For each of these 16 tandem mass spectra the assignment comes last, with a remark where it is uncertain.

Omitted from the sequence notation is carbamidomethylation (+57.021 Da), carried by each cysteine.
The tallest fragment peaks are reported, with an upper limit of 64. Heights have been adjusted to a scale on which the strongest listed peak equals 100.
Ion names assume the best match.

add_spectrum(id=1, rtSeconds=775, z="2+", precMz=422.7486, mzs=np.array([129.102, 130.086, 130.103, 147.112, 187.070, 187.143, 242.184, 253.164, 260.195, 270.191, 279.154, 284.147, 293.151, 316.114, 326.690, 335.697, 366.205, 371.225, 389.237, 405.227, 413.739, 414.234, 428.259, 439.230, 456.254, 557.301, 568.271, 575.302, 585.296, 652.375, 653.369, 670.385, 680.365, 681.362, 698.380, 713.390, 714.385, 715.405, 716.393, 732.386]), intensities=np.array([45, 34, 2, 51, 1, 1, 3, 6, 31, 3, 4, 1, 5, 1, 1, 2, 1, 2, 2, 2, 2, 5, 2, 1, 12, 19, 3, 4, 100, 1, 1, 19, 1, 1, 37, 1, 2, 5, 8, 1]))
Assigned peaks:
147.112,y1
260.195,y2
389.237,y3
575.302,y5
366.205,y6++
270.191,b2
456.254,b4
585.296,b5
293.151,b5++
698.380,b6
129.102,y1-H2O
130.086,y1-NH3
242.184,y2-H2O
371.225,y3-H2O
713.390,y6-H2O
253.164,b2-NH3
439.230,b4-NH3
568.271,b5-NH3
284.147,b5-H2O++
680.365,b6-H2O
428.259,a4
557.301,a5
670.385,a6
413.739,parent-H2O++
414.234,parent-NH3++
187.070,internal EG
316.114,internal EGE
130.103,y1-H2O isotope
Peptide call: LREGELK
Match probability: 0.80

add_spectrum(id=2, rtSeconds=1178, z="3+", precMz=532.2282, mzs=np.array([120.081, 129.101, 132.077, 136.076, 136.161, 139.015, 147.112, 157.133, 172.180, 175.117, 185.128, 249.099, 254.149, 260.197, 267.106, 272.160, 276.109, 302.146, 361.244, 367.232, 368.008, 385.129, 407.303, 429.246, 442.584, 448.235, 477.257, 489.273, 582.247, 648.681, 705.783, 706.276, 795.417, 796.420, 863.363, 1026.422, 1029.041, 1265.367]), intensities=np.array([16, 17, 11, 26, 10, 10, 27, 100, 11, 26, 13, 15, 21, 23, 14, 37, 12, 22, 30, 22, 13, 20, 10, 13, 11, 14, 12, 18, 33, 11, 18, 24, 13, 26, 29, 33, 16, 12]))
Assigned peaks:
175.117,y1
448.235,y3
863.363,y7
1026.422,y8
582.247,y9++
705.783,y11++
185.128,b2
272.160,b3
254.149,b3-H2O
157.133,a2
385.129,internal SCH
136.076,imm(Y)
Peptide call: AISCHYANDDLCR
Match probability: 0.95
Mods: only the fixed ones
Chemical formula: C64H99N21O23S2

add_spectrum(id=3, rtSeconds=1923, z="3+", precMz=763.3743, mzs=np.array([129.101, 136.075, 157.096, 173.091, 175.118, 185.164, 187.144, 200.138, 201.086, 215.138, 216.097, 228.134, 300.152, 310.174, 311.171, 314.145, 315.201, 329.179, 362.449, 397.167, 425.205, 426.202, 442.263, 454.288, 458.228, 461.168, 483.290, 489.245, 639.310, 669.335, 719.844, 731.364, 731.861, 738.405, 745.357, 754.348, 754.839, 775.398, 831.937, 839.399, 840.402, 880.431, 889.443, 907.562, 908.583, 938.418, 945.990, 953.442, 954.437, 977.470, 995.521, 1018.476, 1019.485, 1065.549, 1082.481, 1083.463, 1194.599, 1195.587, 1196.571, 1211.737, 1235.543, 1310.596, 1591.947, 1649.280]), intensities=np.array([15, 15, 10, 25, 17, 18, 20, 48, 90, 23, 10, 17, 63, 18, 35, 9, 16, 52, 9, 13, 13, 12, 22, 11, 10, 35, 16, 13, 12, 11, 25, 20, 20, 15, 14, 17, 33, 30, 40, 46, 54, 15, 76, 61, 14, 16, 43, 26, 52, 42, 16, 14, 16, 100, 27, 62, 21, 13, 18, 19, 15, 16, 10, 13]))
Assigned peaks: none
Peptide call: unidentified

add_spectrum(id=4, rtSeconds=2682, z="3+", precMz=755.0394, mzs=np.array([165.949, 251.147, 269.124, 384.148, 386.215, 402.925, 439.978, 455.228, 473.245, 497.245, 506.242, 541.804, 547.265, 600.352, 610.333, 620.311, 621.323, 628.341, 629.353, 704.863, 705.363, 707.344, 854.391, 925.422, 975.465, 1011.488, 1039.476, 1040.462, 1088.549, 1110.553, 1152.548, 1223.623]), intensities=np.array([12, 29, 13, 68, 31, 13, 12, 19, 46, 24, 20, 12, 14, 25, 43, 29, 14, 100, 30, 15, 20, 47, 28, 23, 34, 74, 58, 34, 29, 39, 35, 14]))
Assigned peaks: none
Peptide call: unknown

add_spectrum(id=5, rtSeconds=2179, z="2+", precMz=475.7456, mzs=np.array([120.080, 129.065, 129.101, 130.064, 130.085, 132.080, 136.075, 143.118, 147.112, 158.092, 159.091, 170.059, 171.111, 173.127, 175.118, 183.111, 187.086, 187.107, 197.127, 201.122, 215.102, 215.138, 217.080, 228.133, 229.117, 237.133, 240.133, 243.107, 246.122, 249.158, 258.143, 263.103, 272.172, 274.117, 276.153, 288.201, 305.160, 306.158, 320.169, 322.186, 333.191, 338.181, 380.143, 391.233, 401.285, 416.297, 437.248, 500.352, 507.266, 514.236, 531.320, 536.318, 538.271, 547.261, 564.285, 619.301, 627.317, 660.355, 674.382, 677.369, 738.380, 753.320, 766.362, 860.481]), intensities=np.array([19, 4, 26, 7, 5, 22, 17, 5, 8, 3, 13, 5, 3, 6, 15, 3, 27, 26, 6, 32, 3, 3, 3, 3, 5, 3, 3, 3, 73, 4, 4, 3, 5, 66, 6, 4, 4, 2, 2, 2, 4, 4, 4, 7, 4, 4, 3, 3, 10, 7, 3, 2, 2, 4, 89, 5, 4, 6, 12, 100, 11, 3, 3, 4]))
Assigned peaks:
175.118,y1
322.186,y2
507.266,y4
564.285,y5
677.369,y6
274.117,b2
158.092,y1-NH3
305.160,y2-NH3
547.261,y5-NH3
246.122,a2
143.118,internal IG-CO
171.111,internal IG
228.133,internal IGG
243.107,internal GGQ
120.080,imm(F)
159.091,imm(W)
Peptide call: SWIGGQFR
Match probability: 0.85
Mods: none
Chemical formula: C44H63N13O11

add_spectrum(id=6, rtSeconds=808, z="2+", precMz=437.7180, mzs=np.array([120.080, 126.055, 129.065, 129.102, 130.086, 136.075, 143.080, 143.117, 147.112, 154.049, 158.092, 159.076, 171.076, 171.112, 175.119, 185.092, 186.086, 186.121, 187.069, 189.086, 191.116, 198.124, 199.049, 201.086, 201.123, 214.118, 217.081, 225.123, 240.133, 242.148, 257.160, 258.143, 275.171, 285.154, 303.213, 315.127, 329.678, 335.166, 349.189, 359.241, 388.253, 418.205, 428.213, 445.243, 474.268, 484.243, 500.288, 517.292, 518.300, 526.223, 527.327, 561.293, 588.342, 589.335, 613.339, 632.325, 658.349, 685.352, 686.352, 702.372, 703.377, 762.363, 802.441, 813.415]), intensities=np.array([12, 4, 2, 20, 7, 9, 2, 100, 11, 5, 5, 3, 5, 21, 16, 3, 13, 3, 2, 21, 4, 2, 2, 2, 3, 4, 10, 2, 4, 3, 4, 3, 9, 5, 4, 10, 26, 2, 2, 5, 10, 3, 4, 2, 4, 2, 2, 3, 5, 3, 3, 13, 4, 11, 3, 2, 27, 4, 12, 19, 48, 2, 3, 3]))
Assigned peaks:
175.119,y1
359.241,y3
474.268,y4
561.293,y5
658.349,y6
329.678,y6++
217.081,b2
158.092,y1-NH3
189.086,a2
Peptide call: SEPSDAIR
Match probability: 0.80

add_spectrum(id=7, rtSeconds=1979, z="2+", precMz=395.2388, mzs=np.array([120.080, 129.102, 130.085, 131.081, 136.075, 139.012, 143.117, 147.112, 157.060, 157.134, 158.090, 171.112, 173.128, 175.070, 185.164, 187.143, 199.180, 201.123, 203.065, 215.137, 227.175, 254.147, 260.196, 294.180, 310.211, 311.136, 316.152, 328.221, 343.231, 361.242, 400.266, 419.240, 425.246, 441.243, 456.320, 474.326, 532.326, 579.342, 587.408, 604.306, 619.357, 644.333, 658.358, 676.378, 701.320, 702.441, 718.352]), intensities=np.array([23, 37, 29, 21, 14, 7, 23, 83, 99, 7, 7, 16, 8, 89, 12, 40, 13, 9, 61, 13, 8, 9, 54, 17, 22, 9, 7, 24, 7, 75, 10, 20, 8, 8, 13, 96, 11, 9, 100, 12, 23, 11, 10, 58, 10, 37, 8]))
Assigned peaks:
147.112,y1
260.196,y2
361.242,y3
474.326,y4
587.408,y5
702.441,y6
203.065,b2
316.152,b3
129.102,y1-H2O
130.085,y1-NH3
343.231,y3-H2O
456.320,y4-H2O
175.070,a2
187.143,internal LT-CO
199.180,internal IL-CO
215.137,internal LT
227.175,internal IL
310.211,internal ILT-H2O
328.221,internal ILT
Peptide call: SDILTLK
Match probability: 0.98
Mods: none
Chemical formula: C35H64N8O12

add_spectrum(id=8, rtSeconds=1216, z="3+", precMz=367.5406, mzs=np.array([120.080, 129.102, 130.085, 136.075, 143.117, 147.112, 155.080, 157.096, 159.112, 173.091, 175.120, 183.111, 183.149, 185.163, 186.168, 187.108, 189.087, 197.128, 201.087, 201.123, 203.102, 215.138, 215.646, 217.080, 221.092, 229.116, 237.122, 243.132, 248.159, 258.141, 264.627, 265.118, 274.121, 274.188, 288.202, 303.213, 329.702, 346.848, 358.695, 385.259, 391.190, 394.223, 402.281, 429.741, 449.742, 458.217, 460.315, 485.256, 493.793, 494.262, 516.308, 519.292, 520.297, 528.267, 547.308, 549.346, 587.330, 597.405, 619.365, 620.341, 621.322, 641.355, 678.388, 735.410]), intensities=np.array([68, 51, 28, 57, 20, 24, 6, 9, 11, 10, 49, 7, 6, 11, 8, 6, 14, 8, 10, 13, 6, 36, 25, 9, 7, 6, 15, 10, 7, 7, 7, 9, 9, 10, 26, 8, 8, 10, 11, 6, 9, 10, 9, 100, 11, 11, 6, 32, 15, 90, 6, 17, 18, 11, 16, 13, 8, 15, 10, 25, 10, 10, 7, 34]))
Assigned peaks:
175.120,y1
274.188,y2
215.646,y3++
329.702,y5++
394.223,y6++
429.741,y7++
494.262,y8++
243.132,b2
485.256,y8-H2O++
215.138,a2
Peptide call: LEAEIDRVR
Match probability: 0.95
Mods: none
Chemical formula: C46H81N15O16

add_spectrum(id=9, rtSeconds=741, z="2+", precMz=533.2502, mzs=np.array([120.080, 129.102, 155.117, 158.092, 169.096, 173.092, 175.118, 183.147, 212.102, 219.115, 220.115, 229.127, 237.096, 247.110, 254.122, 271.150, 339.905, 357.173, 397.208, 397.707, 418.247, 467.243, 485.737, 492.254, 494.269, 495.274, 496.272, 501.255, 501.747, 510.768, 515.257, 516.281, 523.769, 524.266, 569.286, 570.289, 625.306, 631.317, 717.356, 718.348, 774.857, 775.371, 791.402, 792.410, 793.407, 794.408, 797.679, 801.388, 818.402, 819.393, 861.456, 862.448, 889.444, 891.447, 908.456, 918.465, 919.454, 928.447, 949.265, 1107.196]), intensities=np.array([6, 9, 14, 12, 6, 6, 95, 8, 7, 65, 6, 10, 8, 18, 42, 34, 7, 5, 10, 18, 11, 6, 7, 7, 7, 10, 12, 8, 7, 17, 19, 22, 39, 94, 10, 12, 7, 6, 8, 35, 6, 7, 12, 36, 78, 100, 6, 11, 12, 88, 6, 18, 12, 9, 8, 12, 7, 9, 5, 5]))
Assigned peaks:
175.118,y1
516.281,y5
631.317,y6
718.348,y7
819.393,y8
918.465,y9
247.110,b2
158.092,y1-NH3
271.150,y2-H2O
801.388,y8-H2O
219.115,a2
501.255,parent-CH4SO++
Peptide call: M[+15.9949]VTSDGGLNR
Match probability: 0.90
Mods: oxidation on M1
Chemical formula: C41H72N14O17S

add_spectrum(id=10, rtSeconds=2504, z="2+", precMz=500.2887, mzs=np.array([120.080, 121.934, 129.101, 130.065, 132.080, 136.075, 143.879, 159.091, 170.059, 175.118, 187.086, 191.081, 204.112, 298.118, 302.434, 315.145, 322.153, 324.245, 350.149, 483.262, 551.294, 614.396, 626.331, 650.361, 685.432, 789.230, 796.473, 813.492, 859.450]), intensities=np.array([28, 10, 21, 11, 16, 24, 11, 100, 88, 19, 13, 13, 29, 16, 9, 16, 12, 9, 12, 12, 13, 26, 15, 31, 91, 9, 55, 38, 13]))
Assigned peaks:
175.118,y1
614.396,y5
685.432,y6
813.492,y7
315.145,b2
298.118,b2-NH3
159.091,imm(W)
Peptide call: WQALLNVR
Match probability: 0.90
Mods: none
Chemical formula: C46H74N14O11

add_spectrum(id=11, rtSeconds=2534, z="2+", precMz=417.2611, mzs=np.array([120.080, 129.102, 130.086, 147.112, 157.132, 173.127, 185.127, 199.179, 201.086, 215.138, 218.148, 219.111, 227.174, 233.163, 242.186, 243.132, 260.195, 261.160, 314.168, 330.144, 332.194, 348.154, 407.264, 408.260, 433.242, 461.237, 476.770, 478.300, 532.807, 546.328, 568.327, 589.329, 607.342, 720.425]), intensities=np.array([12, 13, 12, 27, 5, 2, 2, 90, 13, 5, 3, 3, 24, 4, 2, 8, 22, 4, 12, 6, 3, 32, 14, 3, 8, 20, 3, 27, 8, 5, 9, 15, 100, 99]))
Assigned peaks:
147.112,y1
260.195,y2
407.264,y3
478.300,y4
607.342,y5
720.425,y6
227.174,b2
129.102,y1-H2O
130.086,y1-NH3
242.186,y2-H2O
589.329,y5-H2O
199.179,a2
201.086,internal EA
215.138,internal LE-CO
219.111,internal AF
233.163,internal FI-CO
243.132,internal LE
261.160,internal FI
314.168,internal LEA
330.144,internal EAF-H2O
332.194,internal AFI
348.154,internal EAF
461.237,internal LEAF
120.080,imm(F)
Peptide call: ILEAFIK
Match probability: 0.95
Mods: none
Chemical formula: C41H68N8O10

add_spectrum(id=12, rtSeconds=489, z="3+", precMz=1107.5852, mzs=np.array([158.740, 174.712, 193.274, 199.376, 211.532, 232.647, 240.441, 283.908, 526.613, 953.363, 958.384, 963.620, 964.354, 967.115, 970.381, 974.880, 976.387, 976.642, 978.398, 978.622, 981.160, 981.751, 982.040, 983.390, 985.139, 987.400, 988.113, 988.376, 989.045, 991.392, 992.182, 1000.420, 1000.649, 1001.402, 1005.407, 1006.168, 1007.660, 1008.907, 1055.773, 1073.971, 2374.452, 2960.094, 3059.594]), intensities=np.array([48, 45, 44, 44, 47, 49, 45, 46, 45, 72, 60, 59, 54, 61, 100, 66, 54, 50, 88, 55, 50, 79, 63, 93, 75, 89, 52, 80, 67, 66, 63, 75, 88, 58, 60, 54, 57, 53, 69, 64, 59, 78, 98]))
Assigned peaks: none
Peptide call: no peptide assigned

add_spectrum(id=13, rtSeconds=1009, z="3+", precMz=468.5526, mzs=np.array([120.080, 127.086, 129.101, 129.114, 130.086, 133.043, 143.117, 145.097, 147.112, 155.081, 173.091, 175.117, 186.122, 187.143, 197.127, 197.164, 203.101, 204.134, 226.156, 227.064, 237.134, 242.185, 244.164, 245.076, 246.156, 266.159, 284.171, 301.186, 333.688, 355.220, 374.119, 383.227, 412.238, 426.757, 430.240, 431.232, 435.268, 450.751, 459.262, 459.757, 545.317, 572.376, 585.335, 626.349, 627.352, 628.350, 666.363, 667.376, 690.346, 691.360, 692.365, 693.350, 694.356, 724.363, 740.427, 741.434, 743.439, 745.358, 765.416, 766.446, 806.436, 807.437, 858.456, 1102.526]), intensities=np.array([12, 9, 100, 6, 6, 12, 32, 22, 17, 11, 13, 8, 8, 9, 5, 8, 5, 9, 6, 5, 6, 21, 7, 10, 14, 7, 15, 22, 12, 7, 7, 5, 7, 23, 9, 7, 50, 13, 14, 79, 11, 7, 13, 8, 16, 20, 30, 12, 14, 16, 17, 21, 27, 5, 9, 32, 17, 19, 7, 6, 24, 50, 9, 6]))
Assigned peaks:
147.112,y1
284.171,y2
585.335,y5
745.358,y6
858.456,y7
1102.526,y9
173.091,b2
129.101,y1-H2O
130.086,y1-NH3
266.159,y2-H2O
155.081,b2-H2O
145.097,a2
133.043,imm(C(cam))
Peptide call: ATEDEICTTVHK
Match probability: 0.90
Mods: only the fixed ones
Chemical formula: C57H94N16O23S

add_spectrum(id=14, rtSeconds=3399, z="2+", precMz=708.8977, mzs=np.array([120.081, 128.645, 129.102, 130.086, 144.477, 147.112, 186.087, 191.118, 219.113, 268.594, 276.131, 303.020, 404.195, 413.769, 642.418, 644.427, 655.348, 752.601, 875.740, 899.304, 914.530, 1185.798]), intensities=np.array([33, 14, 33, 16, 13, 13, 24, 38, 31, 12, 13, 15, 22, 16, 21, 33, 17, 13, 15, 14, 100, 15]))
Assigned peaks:
147.112,y1
914.530,y8
219.113,b2
276.131,b3
404.195,b4
129.102,y1-H2O
130.086,y1-NH3
191.118,a2
186.087,internal GQ
655.348,internal PIMIEA
120.081,imm(F)
Peptide call: AFGQVPIMIEAIK
Match probability: 0.85
Mods: none
Chemical formula: C66H109N15O17S

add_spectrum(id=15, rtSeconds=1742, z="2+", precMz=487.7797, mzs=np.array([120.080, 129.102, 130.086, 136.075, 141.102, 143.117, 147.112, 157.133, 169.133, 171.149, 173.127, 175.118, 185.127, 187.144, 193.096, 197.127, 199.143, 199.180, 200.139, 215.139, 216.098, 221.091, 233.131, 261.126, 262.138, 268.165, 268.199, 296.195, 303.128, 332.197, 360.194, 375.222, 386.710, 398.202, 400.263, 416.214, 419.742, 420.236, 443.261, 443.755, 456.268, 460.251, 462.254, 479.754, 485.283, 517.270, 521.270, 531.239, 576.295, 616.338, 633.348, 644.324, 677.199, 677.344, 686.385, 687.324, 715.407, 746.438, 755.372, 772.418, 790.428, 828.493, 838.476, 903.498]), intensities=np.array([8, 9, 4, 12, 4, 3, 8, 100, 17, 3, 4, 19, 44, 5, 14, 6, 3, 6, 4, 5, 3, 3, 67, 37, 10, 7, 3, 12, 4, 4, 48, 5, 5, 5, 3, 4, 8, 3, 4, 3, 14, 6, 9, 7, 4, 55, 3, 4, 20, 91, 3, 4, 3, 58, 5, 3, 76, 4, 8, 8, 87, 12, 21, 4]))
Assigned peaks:
147.112,y1
262.138,y2
375.222,y3
462.254,y4
576.295,y5
677.344,y6
790.428,y7
185.127,b2
129.102,y1-H2O
130.086,y1-NH3
772.418,y7-H2O
386.710,y7-H2O++
157.133,a2
303.128,internal TNS
416.214,internal LTNS
Peptide call: ALLTNSLDK
Match probability: 0.99
Mods: none
Chemical formula: C42H75N11O15

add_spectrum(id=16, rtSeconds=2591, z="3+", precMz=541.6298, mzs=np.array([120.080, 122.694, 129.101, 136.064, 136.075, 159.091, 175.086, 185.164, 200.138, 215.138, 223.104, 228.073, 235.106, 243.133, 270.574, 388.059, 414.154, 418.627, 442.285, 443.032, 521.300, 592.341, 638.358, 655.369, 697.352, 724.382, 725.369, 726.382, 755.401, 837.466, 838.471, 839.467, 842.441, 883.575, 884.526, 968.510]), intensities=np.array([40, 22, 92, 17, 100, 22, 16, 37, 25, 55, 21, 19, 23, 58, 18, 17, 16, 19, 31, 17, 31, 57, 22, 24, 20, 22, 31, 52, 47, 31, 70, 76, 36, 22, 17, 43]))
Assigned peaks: none
Peptide call: not identified

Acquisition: Species sampled: Caenorhabditis elegans. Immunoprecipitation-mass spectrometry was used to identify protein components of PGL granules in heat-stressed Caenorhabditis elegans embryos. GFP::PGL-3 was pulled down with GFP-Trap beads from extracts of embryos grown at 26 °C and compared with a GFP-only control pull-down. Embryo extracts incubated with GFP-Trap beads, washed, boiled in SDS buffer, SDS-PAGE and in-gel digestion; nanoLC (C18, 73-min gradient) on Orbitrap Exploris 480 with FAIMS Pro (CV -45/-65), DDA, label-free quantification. The digestion used trypsin. Instrument: Orbitrap Exploris 480; fragmentation: HCD.